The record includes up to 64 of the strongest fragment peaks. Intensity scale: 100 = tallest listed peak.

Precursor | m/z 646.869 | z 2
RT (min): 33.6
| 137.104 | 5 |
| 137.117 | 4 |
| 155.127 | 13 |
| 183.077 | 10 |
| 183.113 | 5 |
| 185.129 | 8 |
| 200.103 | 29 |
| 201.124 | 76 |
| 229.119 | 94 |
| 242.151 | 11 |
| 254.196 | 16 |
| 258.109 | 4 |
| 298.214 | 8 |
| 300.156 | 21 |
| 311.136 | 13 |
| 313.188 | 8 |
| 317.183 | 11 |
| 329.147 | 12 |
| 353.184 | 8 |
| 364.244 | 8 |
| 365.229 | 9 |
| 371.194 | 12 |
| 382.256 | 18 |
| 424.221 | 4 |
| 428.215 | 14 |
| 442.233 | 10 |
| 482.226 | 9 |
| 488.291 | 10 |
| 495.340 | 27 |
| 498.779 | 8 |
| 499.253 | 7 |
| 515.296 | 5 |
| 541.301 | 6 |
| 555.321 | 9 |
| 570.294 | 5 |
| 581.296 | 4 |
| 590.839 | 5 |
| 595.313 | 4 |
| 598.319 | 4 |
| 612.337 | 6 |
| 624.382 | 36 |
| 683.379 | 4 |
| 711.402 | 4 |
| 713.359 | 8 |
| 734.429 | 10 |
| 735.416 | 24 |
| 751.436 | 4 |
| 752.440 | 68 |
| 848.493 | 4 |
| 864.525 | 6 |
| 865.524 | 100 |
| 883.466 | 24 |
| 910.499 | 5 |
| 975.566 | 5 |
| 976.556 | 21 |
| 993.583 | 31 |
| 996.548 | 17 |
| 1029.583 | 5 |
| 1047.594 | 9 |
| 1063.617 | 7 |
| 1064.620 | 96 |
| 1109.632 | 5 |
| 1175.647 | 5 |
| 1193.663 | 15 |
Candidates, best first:
  VEAQLQELQVK(+8.01) | 99%
Mods: a heavy SILAC label on K11 | Chemical formula: C50[13C]6H97N13[15N]2O19 | Calculated mass: 1291.7227 Da | Share of listed intensity explained: 81% | Bond coverage: 10 of 10 | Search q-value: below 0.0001 | Neutral mass: 1291.723 Da | Order not shown by the fragments: none
Interpreted peaks: 137.117 (y1-H2O), 155.127 (y1), 200.103 (int. AQ), 201.124 (a2), 229.119 (b2), 242.151 (int. QL), 254.196 (y2), 258.109 (int. QE), 300.156 (b3), 311.136 (int. EAQ-H2O), 313.188 (int. AQL), 329.147 (int. EAQ), 353.184 (int. LQE-H2O), 364.244 (y3-H2O), 365.229 (y3-NH3), 371.194 (int. LQE), 382.256 (y3), 428.215 (b4), 442.233 (int. EAQL), 488.291 (y8-H2O²⁺), 495.340 (y4), 499.253 (int. QLQE), 541.301 (b5), 624.382 (y5), 734.429 (y6-H2O), 735.416 (y6-NH3), 752.440 (y6), 848.493 (y7-NH3), 865.524 (y7), 975.566 (y8-H2O), 976.556 (y8-NH3), 993.583 (y8), 1047.594 (y9-NH3), 1064.620 (y9), 1175.647 (y10-H2O), 1193.663 (y10)

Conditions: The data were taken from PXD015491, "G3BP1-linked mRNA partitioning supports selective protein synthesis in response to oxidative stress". Species sampled: Homo sapiens. Conditions of this sample: strain: PC-3; material: cells; extract: streptavidin pull-down of APEX-biotinylated proteins; silac mix: light empty-vector APEX control and heavy APEX-G3BP1. Enzyme: trypsin. Fragmentation was carried out by HCD, with Orbitrap Fusion Lumos as the instrument.